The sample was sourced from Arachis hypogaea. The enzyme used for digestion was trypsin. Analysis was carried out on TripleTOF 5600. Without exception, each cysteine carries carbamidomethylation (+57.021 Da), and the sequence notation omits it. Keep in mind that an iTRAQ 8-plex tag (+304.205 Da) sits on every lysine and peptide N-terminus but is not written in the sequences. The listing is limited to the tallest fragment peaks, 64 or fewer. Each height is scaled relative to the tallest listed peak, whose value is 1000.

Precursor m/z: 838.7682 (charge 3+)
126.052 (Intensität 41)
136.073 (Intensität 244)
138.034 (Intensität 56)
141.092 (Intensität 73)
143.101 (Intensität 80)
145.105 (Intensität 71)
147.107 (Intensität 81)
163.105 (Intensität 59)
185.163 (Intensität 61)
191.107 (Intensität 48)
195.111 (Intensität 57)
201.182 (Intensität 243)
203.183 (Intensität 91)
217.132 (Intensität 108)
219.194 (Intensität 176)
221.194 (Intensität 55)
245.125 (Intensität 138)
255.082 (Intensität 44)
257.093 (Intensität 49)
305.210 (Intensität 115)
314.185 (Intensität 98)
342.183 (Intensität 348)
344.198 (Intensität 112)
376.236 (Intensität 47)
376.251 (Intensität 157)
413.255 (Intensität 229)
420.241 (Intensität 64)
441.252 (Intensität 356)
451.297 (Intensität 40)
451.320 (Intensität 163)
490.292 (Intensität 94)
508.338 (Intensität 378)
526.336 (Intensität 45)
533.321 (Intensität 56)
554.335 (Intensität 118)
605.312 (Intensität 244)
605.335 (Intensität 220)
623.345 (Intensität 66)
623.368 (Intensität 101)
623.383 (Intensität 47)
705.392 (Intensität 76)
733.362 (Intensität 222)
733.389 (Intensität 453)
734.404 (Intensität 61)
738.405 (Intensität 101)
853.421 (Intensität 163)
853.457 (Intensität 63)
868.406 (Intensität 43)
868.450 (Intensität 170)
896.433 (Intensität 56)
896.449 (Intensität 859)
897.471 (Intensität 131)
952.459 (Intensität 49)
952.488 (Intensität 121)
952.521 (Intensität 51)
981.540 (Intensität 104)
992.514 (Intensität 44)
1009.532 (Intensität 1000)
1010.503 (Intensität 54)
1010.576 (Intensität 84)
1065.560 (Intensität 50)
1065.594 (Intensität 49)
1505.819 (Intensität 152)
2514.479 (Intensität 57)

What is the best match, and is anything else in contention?
1) ANDQYLPPFVIVDDN(+0.98)GK: 99%

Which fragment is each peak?
136.073  imm. Y
195.111  internal PP
342.183  internal PPF
344.198  internal PFV
376.251  b1
441.252  internal PPFV
451.320  y1
490.292  b2
508.338  y2
554.335  internal PPFVI
605.312  b3
623.368  y3
733.389  b4
738.405  y4
853.421  y5
868.450  a5
896.449  b5
952.488  y6
981.540  a6
992.514  b6-NH3
1009.532  b6
1065.560  y7
1505.819  y11

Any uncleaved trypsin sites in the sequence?
It has none.

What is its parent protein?
2,3-bisphosphoglycerate-independent phosphoglycerate mutase (Ahy_A04g018609, A0A445DE35), residues 254 to 270; number of other genes with the same peptide: 1.

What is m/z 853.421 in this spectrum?
What appears at m/z 853.421 is y5, namely the last 5 residues (DDNGK), charge 1+.